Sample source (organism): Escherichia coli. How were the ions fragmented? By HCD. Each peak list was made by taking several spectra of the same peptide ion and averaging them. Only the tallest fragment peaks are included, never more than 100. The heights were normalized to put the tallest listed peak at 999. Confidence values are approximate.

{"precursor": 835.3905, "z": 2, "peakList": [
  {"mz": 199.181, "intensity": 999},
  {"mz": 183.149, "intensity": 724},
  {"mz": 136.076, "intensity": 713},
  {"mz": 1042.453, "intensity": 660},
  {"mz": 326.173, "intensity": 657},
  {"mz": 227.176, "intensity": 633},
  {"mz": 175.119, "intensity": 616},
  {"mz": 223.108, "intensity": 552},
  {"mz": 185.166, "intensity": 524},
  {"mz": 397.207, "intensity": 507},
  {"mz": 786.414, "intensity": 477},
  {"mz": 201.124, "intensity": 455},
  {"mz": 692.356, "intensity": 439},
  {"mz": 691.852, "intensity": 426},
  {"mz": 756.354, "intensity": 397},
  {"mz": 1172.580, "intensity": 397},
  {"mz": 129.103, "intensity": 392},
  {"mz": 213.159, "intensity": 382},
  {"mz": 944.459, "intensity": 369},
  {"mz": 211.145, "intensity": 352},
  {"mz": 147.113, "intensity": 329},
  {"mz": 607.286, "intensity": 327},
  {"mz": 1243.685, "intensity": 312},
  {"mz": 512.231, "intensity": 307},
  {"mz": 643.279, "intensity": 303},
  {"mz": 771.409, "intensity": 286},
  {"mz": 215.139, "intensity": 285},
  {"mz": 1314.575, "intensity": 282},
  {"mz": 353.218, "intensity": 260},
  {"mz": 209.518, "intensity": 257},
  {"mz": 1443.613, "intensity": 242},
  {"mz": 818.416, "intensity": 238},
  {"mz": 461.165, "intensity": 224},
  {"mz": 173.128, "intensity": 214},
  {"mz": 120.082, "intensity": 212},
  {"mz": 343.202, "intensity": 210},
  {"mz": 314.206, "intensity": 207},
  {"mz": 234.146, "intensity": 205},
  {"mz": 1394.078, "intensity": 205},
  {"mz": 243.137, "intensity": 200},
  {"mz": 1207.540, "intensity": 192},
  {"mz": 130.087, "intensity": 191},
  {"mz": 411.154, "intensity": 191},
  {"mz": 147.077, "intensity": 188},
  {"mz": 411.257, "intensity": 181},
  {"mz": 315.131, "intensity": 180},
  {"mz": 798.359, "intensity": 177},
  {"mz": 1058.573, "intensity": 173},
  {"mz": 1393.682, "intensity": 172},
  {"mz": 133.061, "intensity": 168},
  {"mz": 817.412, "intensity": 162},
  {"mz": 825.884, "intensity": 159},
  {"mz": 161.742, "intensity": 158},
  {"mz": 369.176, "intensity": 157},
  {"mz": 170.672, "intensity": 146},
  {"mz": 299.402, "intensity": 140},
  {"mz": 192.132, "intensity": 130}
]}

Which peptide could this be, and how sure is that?
LLEGSQGNDLMDYSK (confidence 99%)

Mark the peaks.
129.103: y1-H2O | 130.087: y1-NH3 | 136.076: Imm-Y | 147.113: y1 | 199.181: a2 | 227.176: b2 | 234.146: y2 | 397.207: y3 | 512.231: y4 | 643.279: y5 | 756.354: y6 | 1042.453: y9 | 1314.575: y12 | 1443.613: y13

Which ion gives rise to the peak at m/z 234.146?
The identity of the m/z 234.146 peak is y2: the last 2 residues (SK), charge 1+.

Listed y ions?
y1, y2, y3, y4, y5, y6, y9, y12 and y13.